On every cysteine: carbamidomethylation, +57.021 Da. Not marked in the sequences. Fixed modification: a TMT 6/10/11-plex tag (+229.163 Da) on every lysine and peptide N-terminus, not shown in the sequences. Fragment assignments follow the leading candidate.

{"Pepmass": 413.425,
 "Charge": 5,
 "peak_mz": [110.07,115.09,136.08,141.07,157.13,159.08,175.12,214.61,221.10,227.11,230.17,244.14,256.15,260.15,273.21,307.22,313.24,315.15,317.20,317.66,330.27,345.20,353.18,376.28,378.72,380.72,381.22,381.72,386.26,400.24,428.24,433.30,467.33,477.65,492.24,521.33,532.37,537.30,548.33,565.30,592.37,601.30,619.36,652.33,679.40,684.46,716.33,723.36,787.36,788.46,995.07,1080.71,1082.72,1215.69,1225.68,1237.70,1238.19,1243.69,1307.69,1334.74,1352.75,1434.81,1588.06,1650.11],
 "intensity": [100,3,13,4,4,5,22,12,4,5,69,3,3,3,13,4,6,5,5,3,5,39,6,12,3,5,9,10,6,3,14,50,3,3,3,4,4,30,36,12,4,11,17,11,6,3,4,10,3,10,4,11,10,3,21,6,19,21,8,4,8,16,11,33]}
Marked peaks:
immonium H 110.07
immonium Y 136.08
SA-H2O internal 141.07
SA internal 159.08
whole tag 230.17
b3 2+ 315.15
a1 317.20
b1 345.20
y1 376.28
y5 2+ 378.72
b2-CH4SO 428.24
y2 433.30
b2 492.24
YK internal 521.33
y3 548.33
b3-CH4SO 565.30
AYK internal 592.37
a3 601.30
y4 619.36
b4-CH4SO 652.33
SAYK internal 679.40
b4 716.33
b5-CH4SO 723.36
b5 787.36
b7-CH4SO 1243.69
b7 1307.69
y9 1434.81
Interpretation: DM(+15.99)HSAYKHADGK
P(correct): 0.99
Elemental formula: C81[13C]12H146N21[15N]3O26S
Monoisotopic mass: 2062.0874 Da
Share of listed intensity explained: 61%
Bonds covered: 10 of 11
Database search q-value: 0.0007
Order not shown by the fragments: Y6-K7

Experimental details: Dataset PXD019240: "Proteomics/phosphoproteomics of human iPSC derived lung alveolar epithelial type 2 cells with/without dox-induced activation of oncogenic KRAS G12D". Material from Homo sapiens was analysed. The sample: strain: iPSC line with NKX2-1 GFP and SFTPC tdTomato reporters; material: iPSC-derived alveolar epithelial type 2 cells; genotype: doxycycline-inducible KRAS G12D in AAVS1; extract: whole proteome; tmt mix: doxycycline vs vehicle. Protease used: trypsin. MS used: Q Exactive HF-X. Processing: isotope clusters collapsed and converted to charge 1; other peaks left as measured.